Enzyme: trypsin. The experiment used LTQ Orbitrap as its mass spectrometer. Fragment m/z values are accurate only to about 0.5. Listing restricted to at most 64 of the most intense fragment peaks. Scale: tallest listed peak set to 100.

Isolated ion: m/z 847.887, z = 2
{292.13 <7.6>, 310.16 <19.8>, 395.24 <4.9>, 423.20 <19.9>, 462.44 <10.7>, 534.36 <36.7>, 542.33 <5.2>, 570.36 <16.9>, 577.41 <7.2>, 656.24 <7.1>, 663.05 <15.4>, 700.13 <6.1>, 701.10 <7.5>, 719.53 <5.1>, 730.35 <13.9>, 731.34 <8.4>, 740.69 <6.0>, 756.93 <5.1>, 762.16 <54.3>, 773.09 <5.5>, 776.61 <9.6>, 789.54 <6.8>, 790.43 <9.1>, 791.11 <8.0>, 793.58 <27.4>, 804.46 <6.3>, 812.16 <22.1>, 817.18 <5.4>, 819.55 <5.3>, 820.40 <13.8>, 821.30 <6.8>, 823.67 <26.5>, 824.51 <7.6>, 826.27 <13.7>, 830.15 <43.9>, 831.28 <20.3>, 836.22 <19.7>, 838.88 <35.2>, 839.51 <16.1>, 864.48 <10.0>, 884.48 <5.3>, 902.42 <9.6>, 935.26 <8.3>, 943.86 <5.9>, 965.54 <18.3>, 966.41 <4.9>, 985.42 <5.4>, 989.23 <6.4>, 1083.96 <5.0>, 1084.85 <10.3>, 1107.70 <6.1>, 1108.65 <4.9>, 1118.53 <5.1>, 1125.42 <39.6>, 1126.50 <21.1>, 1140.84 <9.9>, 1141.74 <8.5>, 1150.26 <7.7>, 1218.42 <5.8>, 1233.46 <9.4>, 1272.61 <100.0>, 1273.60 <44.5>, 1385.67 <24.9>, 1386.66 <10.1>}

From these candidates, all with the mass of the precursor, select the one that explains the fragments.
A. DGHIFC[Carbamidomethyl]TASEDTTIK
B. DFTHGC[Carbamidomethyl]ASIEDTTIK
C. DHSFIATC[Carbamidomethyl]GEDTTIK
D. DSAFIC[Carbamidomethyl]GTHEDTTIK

Final answer: A, DGHIFC[Carbamidomethyl]TASEDTTIK. b and y ions matched to peaks: 19 for A, 9 for B, 6 for C and 7 for D.

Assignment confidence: 0.99
Ions assigned: b3-H2O (292.13), b3 (310.16), a4 (395.24), b4 (423.20), y4 (462.44), a5 (542.33), b5 (570.36), y5 (577.41), b6 (730.35), b6 M+1 (731.34), y13++ (762.16), y14++ (790.43), y7 (793.58), precursor-H2O++ (838.88), y8 (864.48), b8-H2O (884.48), b8 (902.42), y9 (965.54), y9 M+1 (966.41), b10 (1118.53), y10 (1125.42), y10 M+1 (1126.50), b11 (1233.46), y11 (1272.61), y11 M+1 (1273.60), y12 (1385.67), y12 M+1 (1386.66)